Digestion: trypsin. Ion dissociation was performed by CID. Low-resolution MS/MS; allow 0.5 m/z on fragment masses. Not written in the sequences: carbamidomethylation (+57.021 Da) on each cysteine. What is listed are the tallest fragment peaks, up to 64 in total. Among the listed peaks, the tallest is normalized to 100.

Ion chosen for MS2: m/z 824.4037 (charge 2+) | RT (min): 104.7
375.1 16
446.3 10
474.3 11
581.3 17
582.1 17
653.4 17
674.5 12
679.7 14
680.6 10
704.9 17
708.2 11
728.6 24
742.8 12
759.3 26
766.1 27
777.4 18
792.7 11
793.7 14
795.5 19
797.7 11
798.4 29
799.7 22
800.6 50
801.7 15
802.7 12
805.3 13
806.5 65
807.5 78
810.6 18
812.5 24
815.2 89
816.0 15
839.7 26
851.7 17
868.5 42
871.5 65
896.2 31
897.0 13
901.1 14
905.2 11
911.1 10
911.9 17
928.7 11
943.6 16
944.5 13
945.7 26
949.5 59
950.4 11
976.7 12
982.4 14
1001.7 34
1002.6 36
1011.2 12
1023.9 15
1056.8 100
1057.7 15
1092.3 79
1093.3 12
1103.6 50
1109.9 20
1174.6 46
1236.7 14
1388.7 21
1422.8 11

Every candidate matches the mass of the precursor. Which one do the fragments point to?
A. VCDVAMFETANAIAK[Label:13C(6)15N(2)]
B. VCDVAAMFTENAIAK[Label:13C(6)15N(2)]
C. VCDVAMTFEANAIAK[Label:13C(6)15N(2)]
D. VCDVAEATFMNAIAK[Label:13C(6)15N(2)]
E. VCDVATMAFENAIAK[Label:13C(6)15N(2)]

E, VCDVATMAFENAIAK[Label:13C(6)15N(2)]. Matching b and y ions: 6 for A, 8 for B, 8 for C, 8 for D and 11 for E.

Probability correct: 0.99
Marked peaks:
ion	m/z
b3	375.1
a4	446.3
b4	474.3
y6	653.4
b7-H2O	759.3
b7	777.4
y7	800.6
y7 isotope	801.7
p-H2O++	815.2
y8	871.5
y9	1002.6
y10	1103.6
y11	1174.6
y13	1388.7
b13	1422.8